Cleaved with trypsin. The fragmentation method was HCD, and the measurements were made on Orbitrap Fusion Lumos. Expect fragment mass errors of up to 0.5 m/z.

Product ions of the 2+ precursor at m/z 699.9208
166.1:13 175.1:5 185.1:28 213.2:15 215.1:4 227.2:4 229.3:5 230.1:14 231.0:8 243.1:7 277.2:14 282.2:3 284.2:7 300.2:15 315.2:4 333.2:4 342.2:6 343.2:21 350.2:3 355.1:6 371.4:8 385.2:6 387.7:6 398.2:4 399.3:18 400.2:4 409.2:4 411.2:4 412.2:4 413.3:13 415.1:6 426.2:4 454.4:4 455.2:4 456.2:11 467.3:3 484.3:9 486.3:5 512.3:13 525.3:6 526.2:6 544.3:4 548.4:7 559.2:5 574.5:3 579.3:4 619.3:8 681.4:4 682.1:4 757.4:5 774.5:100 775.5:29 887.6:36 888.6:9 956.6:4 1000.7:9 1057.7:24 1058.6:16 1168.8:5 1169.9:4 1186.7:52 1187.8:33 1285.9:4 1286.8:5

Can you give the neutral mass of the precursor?
In daltons, 1397.827, from (m/z − 1.00728) × 2.

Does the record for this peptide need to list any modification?
The answer is no.

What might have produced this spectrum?
- IVEGLIPEILFR: 0.99

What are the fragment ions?
175.1 = y1, 185.1 = a2, 213.2 = b2, 342.2 = b3, 371.4 = a4, 399.3 = b4, 400.2 = b4 13C, 484.3 = a5, 512.3 = b5, 548.4 = y4, 757.4 = y6-NH3, 774.5 = y6, 775.5 = y6 13C, 887.6 = y7, 888.6 = y7 13C, 1000.7 = y8, 1057.7 = y9, 1058.6 = y9 13C, 1168.8 = y10-H2O, 1186.7 = y10, 1187.8 = y10 13C, 1285.9 = y11

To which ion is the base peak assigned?
m/z 774.5 is identified as y6, representing the last 6 residues (PEILFR), charge 1+.